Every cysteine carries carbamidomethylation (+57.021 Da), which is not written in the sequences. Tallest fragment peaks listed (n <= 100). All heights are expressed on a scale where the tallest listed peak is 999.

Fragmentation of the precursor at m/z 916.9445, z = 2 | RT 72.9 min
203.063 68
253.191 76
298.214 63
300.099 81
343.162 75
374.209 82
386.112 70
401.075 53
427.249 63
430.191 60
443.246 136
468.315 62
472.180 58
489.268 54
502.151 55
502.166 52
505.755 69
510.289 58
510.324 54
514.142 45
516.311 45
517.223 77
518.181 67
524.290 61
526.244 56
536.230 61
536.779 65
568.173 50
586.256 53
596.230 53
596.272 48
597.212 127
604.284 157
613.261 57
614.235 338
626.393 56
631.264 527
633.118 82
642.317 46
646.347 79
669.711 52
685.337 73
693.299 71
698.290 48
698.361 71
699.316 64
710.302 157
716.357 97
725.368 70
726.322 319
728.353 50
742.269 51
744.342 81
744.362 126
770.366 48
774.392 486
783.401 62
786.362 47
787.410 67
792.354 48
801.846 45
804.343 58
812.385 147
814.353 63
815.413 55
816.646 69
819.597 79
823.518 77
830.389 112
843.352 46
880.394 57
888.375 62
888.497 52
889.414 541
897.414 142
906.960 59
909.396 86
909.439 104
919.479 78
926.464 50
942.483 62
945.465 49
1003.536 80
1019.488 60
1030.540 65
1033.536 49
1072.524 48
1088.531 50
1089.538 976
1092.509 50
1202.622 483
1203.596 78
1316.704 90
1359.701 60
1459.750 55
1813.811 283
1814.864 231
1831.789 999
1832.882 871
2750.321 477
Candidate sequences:
- NSDSNLLSLDGLDNEVK (highly likely)
Modifications: none
Formula: C75H125N21O32
Monoisotopic mass: 1831.8800 Da
Mass error: -3.0 ppm
Share of listed intensity explained: 40%
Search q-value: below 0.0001
Protein match: Trafficking protein particle complex subunit 8 (TRAPPC8, A0A3Q1N5L8)
Position in protein: 272-288
Species: Bos taurus
Measured neutral mass: 1831.874 Da
Residues whose order the peaks leave open: N1-N5, S8-L9, G11-L12, N14-K17
Identified fragments: 489.268 (y4+) | 604.284 (y5+) | 774.392 (y7+) | 889.414 (y8+) | 1089.538 (y10+) | 1202.622 (y11+) | 518.181 (b5+) | 631.264 (b6+) | 744.362 (b7+) | 1072.524 (y10-NH3+) | 613.261 (b6-H2O+) | 614.235 (b6-NH3+) | 814.353 (b8-NH3+) | 926.464 (b9-H2O+) | 716.357 (a7+) | 1832.882 (p+) | 343.162 (internal LDN) | 430.191 (internal DSNL)

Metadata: organism=Bos taurus. The sample: material: pool of 4 embryos; time: 4-6 cell stage. The protease here was trypsin. Spectra were acquired on timsTOF.